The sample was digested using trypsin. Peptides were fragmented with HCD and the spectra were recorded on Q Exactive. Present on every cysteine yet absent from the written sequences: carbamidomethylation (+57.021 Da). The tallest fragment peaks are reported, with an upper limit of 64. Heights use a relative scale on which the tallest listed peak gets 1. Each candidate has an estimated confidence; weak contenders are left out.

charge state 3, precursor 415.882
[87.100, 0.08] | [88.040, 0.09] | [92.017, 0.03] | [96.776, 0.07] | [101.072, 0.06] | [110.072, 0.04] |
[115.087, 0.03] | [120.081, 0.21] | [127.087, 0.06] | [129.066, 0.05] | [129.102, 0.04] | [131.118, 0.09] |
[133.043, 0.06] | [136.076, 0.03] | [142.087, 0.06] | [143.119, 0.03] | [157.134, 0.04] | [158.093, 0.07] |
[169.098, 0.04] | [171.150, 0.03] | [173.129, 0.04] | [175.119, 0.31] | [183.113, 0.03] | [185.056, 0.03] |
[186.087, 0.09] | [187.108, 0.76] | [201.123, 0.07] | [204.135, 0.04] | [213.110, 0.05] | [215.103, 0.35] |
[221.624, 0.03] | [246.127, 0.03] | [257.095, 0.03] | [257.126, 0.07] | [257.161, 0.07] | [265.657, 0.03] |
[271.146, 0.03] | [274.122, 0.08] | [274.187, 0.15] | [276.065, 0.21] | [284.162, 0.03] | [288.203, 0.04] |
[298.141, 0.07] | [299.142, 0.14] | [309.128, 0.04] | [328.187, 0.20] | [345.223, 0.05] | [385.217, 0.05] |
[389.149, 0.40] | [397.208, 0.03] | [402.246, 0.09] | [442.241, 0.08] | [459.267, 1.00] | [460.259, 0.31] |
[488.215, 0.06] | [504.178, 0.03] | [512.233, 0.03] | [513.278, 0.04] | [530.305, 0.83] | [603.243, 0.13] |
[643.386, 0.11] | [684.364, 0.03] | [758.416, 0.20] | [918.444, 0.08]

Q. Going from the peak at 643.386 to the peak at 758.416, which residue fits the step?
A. A residue mass of 115.027, that of aspartate (D), matches the observed gap of 115.030.

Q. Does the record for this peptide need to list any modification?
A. No modifications to list.

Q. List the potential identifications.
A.
1) DVICDLAGQVR (0.99)

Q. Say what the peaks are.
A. 175.119 [y1+], 274.187 [y2+], 402.246 [y3+], 459.267 [y4+], 530.305 [y5+], 265.657 [y5++], 643.386 [y6+], 758.416 [y7+], 918.444 [y8+], 215.103 [b2+], 328.187 [b3+], 488.215 [b4+], 603.243 [b5+], 158.093 [y1-NH3+], 257.161 [y2-NH3+], 385.217 [y3-NH3+], 442.241 [y4-NH3+], 221.624 [y4-NH3++], 513.278 [y5-NH3+], 88.040 [a1+], 187.108 [a2+], 129.066 [int. AG], 186.087 [int. GQ], 246.127 [int. IC-CO], 257.126 [int. AGQ], 274.122 [int. IC], 276.065 [int. CD], 389.149 [int. ICD], 101.072 [immonium Q], 133.043 [immonium C(cam)]

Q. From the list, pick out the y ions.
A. y1, y2, y3, y4, y5, y6, y7 and y8.

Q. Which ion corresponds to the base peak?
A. m/z 459.267: y4+, the last 4 residues (GQVR), charge 1+.

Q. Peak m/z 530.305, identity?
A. The m/z 530.305 peak is y5+, meaning the last 5 residues (AGQVR), charge 1+.